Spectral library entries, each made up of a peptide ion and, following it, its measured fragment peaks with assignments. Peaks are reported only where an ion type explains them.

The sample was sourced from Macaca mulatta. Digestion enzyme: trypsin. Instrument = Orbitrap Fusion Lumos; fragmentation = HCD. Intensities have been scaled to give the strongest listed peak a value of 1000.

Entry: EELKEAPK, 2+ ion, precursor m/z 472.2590
- 102.055 83 (a(1))
- 129.102 587 (y(1)-H2O)
- 130.086 102 (y(1)-NH3)
- 147.113 240 (y(1))
- 226.155 132 (y(2)-H2O)
- 231.098 229 (a(2))
- 241.083 153 (b(2)-H2O)
- 244.166 510 (y(2))
- 259.093 195 (b(2))
- 286.675 83 (y(5)^2)
- 315.203 255 (y(3))
- 329.185 75 (int(KEA))
- 343.217 152 (y(6)^2)
- 398.733 167 (y(7)-H2O^2)
- 426.237 101 (y(4)-H2O)
- 442.266 79 (int(LKEA))
- 444.246 255 (y(4))
- 463.255 1000 (p-H2O^2)
- 572.341 302 (y(5))
- 611.306 170 (b(5)-H2O)
- 685.426 364 (y(6))
- 700.355 149 (b(6))
- 814.466 55 (y(7))
Confidence in the match: 99%